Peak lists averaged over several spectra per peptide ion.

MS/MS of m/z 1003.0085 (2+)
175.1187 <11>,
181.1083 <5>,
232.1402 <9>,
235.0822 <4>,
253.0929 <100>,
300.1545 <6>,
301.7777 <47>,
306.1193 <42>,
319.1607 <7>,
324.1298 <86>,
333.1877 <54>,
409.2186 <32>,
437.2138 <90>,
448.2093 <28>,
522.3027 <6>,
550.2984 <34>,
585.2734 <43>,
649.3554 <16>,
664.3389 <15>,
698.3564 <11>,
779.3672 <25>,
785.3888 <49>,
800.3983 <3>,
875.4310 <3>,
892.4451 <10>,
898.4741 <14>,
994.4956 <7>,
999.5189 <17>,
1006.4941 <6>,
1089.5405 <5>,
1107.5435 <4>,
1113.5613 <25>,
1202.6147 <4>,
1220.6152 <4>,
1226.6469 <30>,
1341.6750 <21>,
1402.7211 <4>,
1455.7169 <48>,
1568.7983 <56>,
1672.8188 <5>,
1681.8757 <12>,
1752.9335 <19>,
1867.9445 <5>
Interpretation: HN[Deamidated]AILNDLNTISIHDTGR
Confidence: 0.99
PTMs: deamidation on N2 | Elemental formula: C84H137N27O30 | Calculated monoisotopic mass: 2004.0025 Da | Intensity explained: 90% | Bonds covered: 16 of 17 | Residues the ladder does not order: H14-D15
Peaks accounted for:
175.1187 → y1
232.1402 → y2
235.0822 → b2-18
253.0929 → b2
300.1545 → internal-N[Deamidated]AI
306.1193 → b3-18
324.1298 → b3
333.1877 → y3
409.2186 → a4
437.2138 → b4
522.3027 → a5
550.2984 → b5
585.2734 → y5
664.3389 → b6
698.3564 → y6
779.3672 → b7
785.3888 → y7
875.4310 → b8-17
892.4451 → b8
898.4741 → y8
994.4956 → precursor-17(2+)
999.5189 → y9
1006.4941 → b9
1089.5405 → b10-18
1107.5435 → b10
1113.5613 → y10
1202.6147 → b11-18
1220.6152 → b11
1226.6469 → y11
1341.6750 → y12
1402.7211 → b13-18
1455.7169 → y13
1568.7983 → y14
1672.8188 → b15
1681.8757 → y15
1752.9335 → y16
1867.9445 → y17

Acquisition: In terms of species, the sample is from Escherichia coli. Method used for fragmentation: HCD.